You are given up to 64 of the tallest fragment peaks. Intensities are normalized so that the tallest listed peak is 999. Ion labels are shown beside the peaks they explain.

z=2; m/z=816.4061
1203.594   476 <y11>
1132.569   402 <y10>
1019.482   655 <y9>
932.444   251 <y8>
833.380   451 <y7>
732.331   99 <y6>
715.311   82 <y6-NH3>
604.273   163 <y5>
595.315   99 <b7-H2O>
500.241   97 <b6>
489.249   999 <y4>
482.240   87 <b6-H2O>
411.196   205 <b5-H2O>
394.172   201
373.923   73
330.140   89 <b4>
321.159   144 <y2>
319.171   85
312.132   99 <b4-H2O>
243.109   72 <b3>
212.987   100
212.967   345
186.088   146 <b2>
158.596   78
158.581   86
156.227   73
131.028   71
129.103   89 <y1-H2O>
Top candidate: GQGSVALSVTQDPAC(pam)K (prob. 99%)
Monoisotopic mass: 1630.7985 Da
Precursor mass error: -0.5 ppm
Cleavages seen: 12 of 15
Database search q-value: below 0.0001
Species: Bos taurus

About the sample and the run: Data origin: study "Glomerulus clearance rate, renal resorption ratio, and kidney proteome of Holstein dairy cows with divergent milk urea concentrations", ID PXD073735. Sample species: Bos taurus. Experimental condition: strain: German Holstein; material: kidney cortex and medulla; medium: total mixed ration, 15% crude protein. Protease: trypsin. The measurements were made on Q Exactive HF.